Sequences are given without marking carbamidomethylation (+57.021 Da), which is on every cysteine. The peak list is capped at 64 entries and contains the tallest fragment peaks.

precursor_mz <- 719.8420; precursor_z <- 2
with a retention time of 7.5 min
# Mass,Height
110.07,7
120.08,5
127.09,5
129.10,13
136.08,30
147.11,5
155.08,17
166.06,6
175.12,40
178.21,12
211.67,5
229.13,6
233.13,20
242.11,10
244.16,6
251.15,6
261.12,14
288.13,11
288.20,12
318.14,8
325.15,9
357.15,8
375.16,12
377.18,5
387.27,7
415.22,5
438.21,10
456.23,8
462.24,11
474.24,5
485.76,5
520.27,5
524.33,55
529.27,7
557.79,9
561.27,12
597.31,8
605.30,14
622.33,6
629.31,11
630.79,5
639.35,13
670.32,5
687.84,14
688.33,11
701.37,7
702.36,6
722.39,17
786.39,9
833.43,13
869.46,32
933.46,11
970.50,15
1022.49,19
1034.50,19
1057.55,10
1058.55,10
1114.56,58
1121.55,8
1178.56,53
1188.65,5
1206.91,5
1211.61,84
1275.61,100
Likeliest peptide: YPGSTFM(ox)DHVLR
Confidence in the match: 99%
Could also be: none
Mods: oxidation on M7
Chemical formula: C64H95N17O19S
Calculated mass: 1437.6711 Da
Error: -1.1 ppm
Explained intensity: 71%
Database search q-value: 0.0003
Precursor neutral mass: 1437.669 Da
Stretches of unproven order: none
Interpreted peaks:
* 110.07 = H immonium
* 120.08 = F immonium
* 127.09 = int(PG-CO)
* 136.08 = Y immonium
* 155.08 = int(PG)
* 175.12 = y1+
* 233.13 = a2+
* 242.11 = int(PGS)
* 261.12 = b2+
* 288.20 = y2+
* 318.14 = b3+
* 387.27 = y3+
* 524.33 = y4+
* 529.27 = y9-CH4SO++
* 561.27 = y9++
* 622.33 = y5-NH3+
* 629.31 = y11-H2O++
* 639.35 = y5+
* 687.84 = p-CH4SO++
* 722.39 = y6-CH4SO+
* 786.39 = y6+
* 869.46 = y7-CH4SO+
* 933.46 = y7+
* 970.50 = y8-CH4SO+
* 1034.50 = y8+
* 1114.56 = y10-CH4SO+
* 1178.56 = y10+
* 1211.61 = y11-CH4SO+
* 1275.61 = y11+

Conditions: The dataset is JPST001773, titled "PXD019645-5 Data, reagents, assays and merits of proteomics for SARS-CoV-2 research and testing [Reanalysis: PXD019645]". For digestion, trypsin was used. The peptides were measured on Orbitrap Fusion Lumos.